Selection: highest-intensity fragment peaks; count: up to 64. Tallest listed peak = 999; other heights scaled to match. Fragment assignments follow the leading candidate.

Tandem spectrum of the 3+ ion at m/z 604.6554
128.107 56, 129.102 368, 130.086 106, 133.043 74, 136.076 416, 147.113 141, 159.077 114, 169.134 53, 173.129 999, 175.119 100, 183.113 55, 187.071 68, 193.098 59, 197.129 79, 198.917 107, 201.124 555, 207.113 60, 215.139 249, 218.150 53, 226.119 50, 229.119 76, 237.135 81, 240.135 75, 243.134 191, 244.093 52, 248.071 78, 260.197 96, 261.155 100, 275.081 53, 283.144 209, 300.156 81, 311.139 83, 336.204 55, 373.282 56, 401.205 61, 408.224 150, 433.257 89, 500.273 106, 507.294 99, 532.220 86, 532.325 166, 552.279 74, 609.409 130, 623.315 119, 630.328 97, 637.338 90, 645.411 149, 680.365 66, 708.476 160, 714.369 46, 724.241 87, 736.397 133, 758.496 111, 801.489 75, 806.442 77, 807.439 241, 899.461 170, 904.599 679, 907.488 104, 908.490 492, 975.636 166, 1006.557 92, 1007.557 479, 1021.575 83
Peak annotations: 147.11 y1 +K; 260.20 y2 +L; 373.28 y3 +I; 609.41 y5 +HV; 708.48 y6 +V; 904.60 y8 +PV; 975.64 y9 +A; 248.07 b2 +SC(cam); 724.24 b6; 129.10 y1-H2O; 130.09 y1-NH3; 133.04 immonium C(cam)
Best candidate: SC(cam)TTNC(cam)LAPVVHVILK (confidence 0.50); SC(cam)TTNC(cam)LAPVVHVLLK (confidence 0.50)
Leucine and isoleucine cannot be told apart here.
Neutral mass: 1810.944 Da

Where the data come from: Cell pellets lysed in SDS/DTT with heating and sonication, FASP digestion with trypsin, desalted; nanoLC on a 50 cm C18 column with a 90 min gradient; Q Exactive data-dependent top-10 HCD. Protease: trypsin. The measurements were made on Q Exactive.